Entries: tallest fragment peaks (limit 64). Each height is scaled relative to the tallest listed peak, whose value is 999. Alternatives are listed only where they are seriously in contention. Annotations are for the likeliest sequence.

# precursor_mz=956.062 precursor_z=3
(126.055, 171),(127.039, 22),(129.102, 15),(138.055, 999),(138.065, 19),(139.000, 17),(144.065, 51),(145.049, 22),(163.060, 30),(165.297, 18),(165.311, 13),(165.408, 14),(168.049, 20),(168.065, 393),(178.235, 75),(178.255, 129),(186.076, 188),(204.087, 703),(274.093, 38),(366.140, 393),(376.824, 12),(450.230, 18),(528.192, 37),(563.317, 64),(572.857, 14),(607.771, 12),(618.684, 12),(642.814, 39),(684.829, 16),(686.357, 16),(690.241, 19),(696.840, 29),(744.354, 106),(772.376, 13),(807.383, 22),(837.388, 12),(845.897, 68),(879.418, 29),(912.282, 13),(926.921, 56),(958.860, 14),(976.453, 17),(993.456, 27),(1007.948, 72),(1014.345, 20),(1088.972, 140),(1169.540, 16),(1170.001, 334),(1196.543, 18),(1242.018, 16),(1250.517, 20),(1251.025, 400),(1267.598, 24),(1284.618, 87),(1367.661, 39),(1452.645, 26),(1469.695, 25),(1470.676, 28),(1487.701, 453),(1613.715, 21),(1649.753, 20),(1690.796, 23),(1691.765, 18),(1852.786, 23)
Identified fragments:
- 450.23: y4
- 563.32: y5 +I
- 879.42: y8 +NSD
- 993.46: y9 +N
- 138.06: ox HexNAc fragment
- 144.07: ox HexNAc fragment
- 168.07: ox HexNAc-2H2O
- 186.08: ox HexNAc-H2O
- 204.09: ox HexNAc
- 366.14: ox HexHexNAc
- 528.19: ox Hex2HexNAc
- 642.81: Y0++
- 744.35: Y1++
- 845.90: Y2++
- 926.92: Y3++
- 1007.95: Y4++
- 1088.97: Y5++
- 1284.62: Y0
- 1487.70: Y1
- 1690.80: Y2
Suggested sequence: YKN[Glycan:HexNAc3Hex6]NSDISSTR [highly likely]
PTMs: an N-glycan of composition HexNAc3Hex6 on N3
Molecular formula: C112H184N20O66
Share of listed intensity explained: 68%
Bonds covered: 4 of 10
Protein match: Immunoglobulin heavy constant mu (IGHM, P01871)
Position in protein: 44-54
Species: Homo sapiens

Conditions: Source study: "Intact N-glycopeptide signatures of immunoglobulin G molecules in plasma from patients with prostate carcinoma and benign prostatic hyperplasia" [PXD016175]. Source species: Homo sapiens. Sample details: material: blood plasma, purified IgG; clinical group: benign prostatic hyperplasia; extract: HILIC N-glycopeptide enrichment. The peptides come from proteins digested with trypsin. Instrument: Orbitrap Fusion Lumos; fragmentation: HCD.